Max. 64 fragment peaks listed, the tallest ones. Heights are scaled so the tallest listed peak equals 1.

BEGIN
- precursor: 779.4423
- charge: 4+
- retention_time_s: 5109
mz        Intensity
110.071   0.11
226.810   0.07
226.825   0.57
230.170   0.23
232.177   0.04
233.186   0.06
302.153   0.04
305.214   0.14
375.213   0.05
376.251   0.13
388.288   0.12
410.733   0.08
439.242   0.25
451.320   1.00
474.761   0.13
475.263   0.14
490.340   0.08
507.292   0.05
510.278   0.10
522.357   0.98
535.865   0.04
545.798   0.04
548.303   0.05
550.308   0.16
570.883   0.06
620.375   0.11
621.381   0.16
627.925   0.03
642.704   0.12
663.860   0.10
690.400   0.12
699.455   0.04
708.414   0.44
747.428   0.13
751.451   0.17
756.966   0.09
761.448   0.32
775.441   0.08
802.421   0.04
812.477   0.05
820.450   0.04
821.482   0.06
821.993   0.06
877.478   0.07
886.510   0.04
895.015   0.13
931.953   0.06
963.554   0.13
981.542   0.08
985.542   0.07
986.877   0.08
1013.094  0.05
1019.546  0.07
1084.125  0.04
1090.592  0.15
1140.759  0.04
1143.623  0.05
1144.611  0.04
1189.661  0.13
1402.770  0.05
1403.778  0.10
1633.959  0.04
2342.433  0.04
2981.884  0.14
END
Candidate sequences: unidentified

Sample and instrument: The proteins were cleaved with trypsin. Instrument for these spectra: Orbitrap Fusion Lumos.